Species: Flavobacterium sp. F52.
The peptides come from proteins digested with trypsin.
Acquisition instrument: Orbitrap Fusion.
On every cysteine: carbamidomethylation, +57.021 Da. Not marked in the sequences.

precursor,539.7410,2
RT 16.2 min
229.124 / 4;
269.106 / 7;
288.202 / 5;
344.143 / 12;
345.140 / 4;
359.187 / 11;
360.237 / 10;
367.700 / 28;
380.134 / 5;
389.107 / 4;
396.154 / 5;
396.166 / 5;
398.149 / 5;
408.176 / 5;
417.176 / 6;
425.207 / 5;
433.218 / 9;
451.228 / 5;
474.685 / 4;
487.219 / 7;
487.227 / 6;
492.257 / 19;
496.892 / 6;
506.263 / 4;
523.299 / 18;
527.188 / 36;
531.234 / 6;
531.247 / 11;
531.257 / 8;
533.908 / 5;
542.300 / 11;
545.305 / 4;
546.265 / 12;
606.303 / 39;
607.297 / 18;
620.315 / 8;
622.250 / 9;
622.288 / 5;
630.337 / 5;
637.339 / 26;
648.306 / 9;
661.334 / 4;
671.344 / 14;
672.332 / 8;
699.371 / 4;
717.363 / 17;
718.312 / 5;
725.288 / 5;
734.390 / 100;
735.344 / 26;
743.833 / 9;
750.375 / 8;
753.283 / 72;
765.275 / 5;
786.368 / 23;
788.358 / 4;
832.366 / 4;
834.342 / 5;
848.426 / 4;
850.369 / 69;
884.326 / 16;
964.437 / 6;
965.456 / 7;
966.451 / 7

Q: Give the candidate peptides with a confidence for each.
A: DLDENGM[+15.9949]IR
Certainty: 99%
Close rivals: none found

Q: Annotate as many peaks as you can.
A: 288.202 -> y2 | 344.143 -> b3 | 417.176 -> y7-NH3(2+) | 492.257 -> y4 | 531.234 -> precursor-NH3(2+) | 542.300 -> y5-CH4SO | 606.303 -> y5 | 671.344 -> y6-CH4SO | 718.312 -> y6-NH3 | 735.344 -> y6 | 786.368 -> y7-CH4SO | 832.366 -> y7-H2O | 850.369 -> y7
Probably mixed in: MHEEPEMPNYGKR/3 at m/z 539.91, with 269.106 -> b2 | 398.149 -> b3 | 523.299 -> y4 | 527.188 -> b4 | 637.339 -> y5 | 734.390 -> y6 | 753.283 -> b6 | 884.326 -> b7